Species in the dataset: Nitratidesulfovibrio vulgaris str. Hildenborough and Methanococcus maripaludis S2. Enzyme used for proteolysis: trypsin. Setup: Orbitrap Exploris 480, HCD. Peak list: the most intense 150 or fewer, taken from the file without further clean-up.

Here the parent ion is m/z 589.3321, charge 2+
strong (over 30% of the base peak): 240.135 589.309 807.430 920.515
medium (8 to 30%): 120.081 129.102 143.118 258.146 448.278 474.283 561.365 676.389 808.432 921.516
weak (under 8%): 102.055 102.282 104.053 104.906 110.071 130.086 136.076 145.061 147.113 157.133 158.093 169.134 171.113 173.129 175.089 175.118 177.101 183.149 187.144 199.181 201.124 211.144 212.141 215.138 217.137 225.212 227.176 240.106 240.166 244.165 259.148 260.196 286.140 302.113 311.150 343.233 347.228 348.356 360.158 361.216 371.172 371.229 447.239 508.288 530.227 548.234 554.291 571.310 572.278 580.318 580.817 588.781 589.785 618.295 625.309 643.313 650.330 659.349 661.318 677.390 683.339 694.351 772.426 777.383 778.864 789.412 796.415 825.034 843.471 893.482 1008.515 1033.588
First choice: GSLLMDITSIK (99%)
Chemical formula: C51H92N12O17S; Calculated mass: 1176.6424 Da; Precursor error: +6.1 ppm; Share of listed intensity explained: 54%; Bond coverage: 9 of 10; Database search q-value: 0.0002; Protein: Prephenate dehydrogenase (tyrA, Q6LX39); Order not fixed by the main ion series: G1-S2
Fragment matches: immonium M at 104.053 | y1-18 at 129.102 | y1-17 at 130.086 | b2 at 145.061 | y1 at 147.113 | internal-SL-28 at 173.129 | internal-IT-28 at 187.144 | internal-LL-28 at 199.181 | internal-SL at 201.124 | internal-IT at 215.138 | internal-LL at 227.176 | b3-18 at 240.135 | b3 at 258.146 | b3 M+1 at 259.148 | y2 at 260.196 | a4 at 343.233 | y3 at 347.228 | internal-LMD at 360.158 | b4 at 371.229 | y4 at 448.278 | y5 at 561.365 | precursor-18(2+) at 580.318 | precursor-18(2+) M+1 at 580.817 | y6 at 676.389 | y6 M+1 at 677.390 | y7-18 at 789.412 | y7 at 807.430 | y7 M+1 at 808.432 | y8 at 920.515 | y8 M+1 at 921.516